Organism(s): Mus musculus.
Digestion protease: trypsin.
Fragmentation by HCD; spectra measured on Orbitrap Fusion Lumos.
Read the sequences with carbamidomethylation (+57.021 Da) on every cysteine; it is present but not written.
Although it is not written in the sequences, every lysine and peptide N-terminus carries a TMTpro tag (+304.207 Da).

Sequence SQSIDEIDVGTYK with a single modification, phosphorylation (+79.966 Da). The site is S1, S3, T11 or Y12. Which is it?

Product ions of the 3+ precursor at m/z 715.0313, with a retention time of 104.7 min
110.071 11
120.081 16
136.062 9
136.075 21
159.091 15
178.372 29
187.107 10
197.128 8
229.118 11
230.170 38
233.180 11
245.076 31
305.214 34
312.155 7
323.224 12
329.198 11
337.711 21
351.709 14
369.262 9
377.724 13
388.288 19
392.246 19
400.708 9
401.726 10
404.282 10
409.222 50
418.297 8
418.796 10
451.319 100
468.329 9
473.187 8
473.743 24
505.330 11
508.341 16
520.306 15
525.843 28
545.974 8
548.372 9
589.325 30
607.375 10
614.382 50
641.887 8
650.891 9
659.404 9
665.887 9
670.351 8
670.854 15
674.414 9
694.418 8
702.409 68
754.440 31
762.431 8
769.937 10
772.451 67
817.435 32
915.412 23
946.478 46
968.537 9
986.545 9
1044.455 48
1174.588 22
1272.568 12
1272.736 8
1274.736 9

The modification sits at S3, so the peptide is SQS[Phospho]IDEIDVGTYK. Evidence: b1 at 392.246 and b2 at 520.306. Fits S3. Does not fit S1. When tested against y4 at 772.451, b5 at 915.412 and b6 at 1044.455, the placement at S3 holds and the placement at T11 does not. Judged by y2 at 614.382, y4 at 772.451 and b6 at 1044.455, the fit is to S3 and not to Y12.

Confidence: 0.99
Matched peaks:
136.075: imm(Y)
229.118: int ID
245.076: int DE
305.214: tag ion
377.724: y4-H2O 2+
392.246: b1
451.319: y1
473.187: int DEID
520.306: b2
589.325: b3-H3PO4
614.382: y2
702.409: b4-H3PO4
754.440: y4-H2O
772.451: y4
817.435: b5-H3PO4
915.412: b5
946.478: b6-H3PO4
968.537: y6-H2O
986.545: y6
1044.455: b6
1174.588: b8-H3PO4
1272.568: b8